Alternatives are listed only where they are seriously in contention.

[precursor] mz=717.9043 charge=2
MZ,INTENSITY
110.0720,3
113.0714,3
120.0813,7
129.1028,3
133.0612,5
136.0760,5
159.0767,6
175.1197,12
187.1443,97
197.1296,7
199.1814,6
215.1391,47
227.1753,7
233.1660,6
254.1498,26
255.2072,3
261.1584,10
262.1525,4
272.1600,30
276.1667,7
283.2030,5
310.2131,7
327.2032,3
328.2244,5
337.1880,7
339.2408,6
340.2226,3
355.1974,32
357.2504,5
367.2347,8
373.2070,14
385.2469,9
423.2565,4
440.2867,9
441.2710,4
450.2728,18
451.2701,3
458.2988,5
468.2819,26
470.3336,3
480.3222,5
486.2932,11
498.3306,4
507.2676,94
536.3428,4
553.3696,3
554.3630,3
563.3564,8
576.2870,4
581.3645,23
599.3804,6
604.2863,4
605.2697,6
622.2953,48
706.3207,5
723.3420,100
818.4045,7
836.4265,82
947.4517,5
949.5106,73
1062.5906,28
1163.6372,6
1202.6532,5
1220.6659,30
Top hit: TLGTLLITN(deam)GQFR
Match confidence: confident
Competing matches: none found
Modified residues: deamidation on N9
Monoisotopic mass: 1433.7878 Da
Backbone bonds with an ion: 9 of 12
From protein: Uncharacterized protein (BJF96_g1840, A0A2J8DXG3)
Residues: 133-145
Taxon: Verticillium dahliae
Neutral mass: 1433.794 Da
Residues the ladder does not order: T1-L2, G10-F12
Fragment matches:
175.1197,y1
507.2676,y4
622.2953,y5
723.3420,y6
836.4265,y7
949.5106,y8
1062.5906,y9
1163.6372,y10
1220.6659,y11
215.1391,b2
272.1600,b3
373.2070,b4
486.2932,b5
599.3804,b6
605.2697,y5-NH3
706.3207,y6-NH3
1202.6532,y11-H2O
197.1296,b2-H2O
254.1498,b3-H2O
355.1974,b4-H2O
468.2819,b5-H2O
581.3645,b6-H2O
187.1443,a2
458.2988,a5
159.0767,int(GT)
199.1814,int(LL-CO)
227.1753,int(LL)
310.2131,int(TLL-H2O)
328.2244,int(TLL)
385.2469,int(LGTL)
120.0813,Imm-F

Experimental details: Protease used: trypsin. The instrument was Q Exactive, and the fragmentation method was HCD.